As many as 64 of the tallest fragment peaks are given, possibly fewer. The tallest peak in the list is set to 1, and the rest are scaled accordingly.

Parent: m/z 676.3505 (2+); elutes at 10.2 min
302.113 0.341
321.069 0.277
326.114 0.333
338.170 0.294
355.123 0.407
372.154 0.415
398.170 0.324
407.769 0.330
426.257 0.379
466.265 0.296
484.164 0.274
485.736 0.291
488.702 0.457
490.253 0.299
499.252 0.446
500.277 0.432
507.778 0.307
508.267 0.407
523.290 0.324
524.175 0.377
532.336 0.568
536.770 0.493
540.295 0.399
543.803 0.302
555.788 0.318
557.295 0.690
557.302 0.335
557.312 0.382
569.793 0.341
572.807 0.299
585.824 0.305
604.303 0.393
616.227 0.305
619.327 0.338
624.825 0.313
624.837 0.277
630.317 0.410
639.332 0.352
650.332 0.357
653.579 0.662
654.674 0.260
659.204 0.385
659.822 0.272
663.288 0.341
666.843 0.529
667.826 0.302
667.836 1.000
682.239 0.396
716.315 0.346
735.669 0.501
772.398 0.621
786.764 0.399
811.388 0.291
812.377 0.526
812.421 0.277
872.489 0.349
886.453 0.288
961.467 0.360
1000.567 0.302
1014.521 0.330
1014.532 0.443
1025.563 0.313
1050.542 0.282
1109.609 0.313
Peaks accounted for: 338.170 (y3 +VYG), 466.265 (y4 +K), 523.290 (y5 +G), 426.257 (y8++ +KSL), 619.327 (y11++ +QEE), 372.154 (b3 +NQE), 716.315 (b6 +EKS), 1014.521 (b9 +LGK), 557.295 (b10++ +V), 355.123 (b3-NH3), 484.164 (b4-NH3), 811.388 (b7-H2O), 812.377 (b7-NH3), 499.252 (b9-NH3++), 630.317 (b11-NH3++), 667.836 (prec-NH3++)
Assignment: NQEEKSLGKVYG
P(correct): 0.99
PTMs: none
Chemical formula: C58H94N16O21
Intensity explained: 28%
Organism: Mus musculus
Precursor neutral mass: 1350.686 Da
Residues whose order the peaks leave open: Q2-E3, K5-S6, Y11-G12

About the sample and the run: Organism: Mus musculus. Recorded for this sample: material: liver; extract: endogenous peptide extract. No protease was added before measurement. MS/MS acquired on timsTOF HT.